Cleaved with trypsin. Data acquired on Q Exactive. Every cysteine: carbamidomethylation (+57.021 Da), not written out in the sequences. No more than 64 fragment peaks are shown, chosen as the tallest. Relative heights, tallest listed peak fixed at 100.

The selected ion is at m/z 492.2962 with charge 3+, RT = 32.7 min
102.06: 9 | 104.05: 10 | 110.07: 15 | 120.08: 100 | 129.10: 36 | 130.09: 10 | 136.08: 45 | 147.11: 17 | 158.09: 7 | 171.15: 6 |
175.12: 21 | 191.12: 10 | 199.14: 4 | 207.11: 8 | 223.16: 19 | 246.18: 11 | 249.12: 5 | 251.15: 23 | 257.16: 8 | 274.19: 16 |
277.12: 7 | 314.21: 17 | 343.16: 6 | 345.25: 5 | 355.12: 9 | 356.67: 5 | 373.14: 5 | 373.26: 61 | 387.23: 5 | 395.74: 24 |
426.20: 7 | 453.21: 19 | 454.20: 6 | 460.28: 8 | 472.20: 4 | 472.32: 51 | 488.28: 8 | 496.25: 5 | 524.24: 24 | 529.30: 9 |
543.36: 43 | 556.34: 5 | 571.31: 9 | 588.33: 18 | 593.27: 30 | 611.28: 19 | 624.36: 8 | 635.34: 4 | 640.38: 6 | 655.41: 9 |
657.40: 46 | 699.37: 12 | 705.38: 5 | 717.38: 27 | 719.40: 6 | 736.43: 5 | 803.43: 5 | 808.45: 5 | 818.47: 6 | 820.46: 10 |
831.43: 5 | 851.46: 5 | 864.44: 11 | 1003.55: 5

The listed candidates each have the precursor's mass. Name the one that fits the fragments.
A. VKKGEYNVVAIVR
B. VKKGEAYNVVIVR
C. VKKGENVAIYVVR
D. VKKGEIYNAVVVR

Final answer: D, VKKGEIYNAVVVR.

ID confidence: very strong, 98%
Interpreted peaks: 102.06 -> immonium E, 136.08 -> immonium Y, 158.09 -> y1-NH3, 175.12 -> y1, 257.16 -> y2-NH3, 274.19 -> y2, 373.26 -> y3, 472.32 -> y4, 543.36 -> y5, 624.36 -> y11 2+, 640.38 -> y6-NH3, 655.41 -> b6, 657.40 -> y6, 803.43 -> y7-NH3, 818.47 -> b7, 820.46 -> y7, 1003.55 -> b9
Looks chimeric with: HISDASFEQDVVK, charge 3, m/z 492.24; its peaks: 147.11 -> y1, 246.18 -> y2, 251.15 -> b2, 345.25 -> y3, 453.21 -> b4, 524.24 -> b5, 588.33 -> y5, 611.28 -> b6, 717.38 -> y6, 864.44 -> y7